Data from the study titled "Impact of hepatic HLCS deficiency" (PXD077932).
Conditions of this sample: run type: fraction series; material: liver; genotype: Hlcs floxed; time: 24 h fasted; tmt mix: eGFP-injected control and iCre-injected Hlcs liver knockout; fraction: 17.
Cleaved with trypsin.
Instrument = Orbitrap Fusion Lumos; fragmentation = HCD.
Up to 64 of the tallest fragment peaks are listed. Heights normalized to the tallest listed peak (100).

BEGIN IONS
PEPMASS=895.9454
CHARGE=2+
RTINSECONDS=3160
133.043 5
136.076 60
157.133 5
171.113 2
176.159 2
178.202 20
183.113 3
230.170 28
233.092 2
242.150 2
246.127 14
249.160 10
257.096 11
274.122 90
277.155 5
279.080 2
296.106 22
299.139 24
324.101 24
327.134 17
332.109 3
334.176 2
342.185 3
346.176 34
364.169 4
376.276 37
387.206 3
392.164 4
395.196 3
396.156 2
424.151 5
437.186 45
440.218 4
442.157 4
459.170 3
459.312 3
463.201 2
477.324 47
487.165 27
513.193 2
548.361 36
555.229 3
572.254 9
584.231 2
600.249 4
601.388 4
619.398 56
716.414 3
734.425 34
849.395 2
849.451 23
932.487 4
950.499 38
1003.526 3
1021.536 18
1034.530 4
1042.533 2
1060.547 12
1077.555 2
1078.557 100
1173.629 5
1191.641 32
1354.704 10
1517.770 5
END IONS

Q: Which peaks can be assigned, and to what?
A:
- 1078.56: y9
- 274.12: b2
- 136.08: Y immonium
- 619.40: y4
- 477.32: y2
- 437.19: b3
- 950.50: y7
- 376.28: y1
- 548.36: y3
- 734.43: y5
- 1191.64: y10
- 230.17: whole tag
- 487.17: int C[Carbamidomethyl]YY
- 324.10: int C[Carbamidomethyl]Y
- 299.14: int YY-CO
- 849.45: y6
- 296.11: int C[Carbamidomethyl]Y-CO
- 1021.54: y8
- 327.13: int YY
- 246.13: a2
- 1060.55: y9-H2O
- 1354.70: y11
- 249.16: int YI-CO
- 572.25: a4
- 277.16: int YI
- 1173.63: y10-H2O
- 1517.77: y12
- 133.04: C(cam) immonium
- 600.25: b4
- 440.22: int YYI
- 932.49: y7-H2O
- 601.39: y4-H2O
- 459.31: y2-H2O
- 1003.53: y8-H2O
- 716.41: y5-H2O
- 332.11: int TDD
- 242.15: int IGA
- 334.18: int YIG
- 171.11: int IG

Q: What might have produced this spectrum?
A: LC[Carbamidomethyl]YYIGATDDAATK[TMT6plex]
How sure: 99%